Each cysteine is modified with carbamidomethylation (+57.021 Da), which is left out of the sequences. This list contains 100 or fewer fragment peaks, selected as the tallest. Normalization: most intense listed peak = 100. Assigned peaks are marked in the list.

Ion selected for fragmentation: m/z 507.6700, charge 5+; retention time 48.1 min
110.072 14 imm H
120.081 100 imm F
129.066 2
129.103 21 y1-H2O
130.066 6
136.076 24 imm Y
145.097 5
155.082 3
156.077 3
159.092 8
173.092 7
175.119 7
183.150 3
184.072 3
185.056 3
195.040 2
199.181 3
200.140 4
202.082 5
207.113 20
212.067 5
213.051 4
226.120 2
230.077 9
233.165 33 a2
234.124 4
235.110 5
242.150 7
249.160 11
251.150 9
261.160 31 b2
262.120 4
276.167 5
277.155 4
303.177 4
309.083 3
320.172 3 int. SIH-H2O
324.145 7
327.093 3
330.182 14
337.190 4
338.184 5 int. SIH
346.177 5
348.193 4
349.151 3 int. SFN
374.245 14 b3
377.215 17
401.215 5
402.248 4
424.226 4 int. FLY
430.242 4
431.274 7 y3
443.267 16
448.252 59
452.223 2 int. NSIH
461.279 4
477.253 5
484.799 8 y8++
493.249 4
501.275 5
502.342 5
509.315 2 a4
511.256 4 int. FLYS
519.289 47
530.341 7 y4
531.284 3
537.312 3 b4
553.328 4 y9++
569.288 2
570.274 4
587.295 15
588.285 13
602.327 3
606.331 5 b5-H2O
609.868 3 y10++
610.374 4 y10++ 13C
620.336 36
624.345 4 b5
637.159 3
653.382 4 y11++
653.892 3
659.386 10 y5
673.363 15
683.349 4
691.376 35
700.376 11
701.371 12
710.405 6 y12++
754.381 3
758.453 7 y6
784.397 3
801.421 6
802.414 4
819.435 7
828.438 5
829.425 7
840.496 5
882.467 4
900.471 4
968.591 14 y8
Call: LFLYSFNDNNSIHPLVEVQRK isolated at M+1
ID confidence: 85%
Next best: other, 15%
Modified residues: none; Elemental formula: C116H177N31O33; Monoisotopic mass: 2532.3125 Da; Bond coverage: 13 of 20; Protein match: Diphthine methyltransferase (DPH7, Q9BTV6); Residues: 66-86; Protein's organism: Homo sapiens
Likely interfering peptide: KNGTWLQATAATTR (3+, m/z 506.94): y1 175.12, y2 276.17, y3 377.22, b4 401.22, y4 448.25, y5 519.29, b5 587.30, y6 620.34, y7 691.38, b6 700.38, y8 819.44, b7 828.44

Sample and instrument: Species: Homo sapiens. Cleaved with trypsin. Ions fragmented via HCD.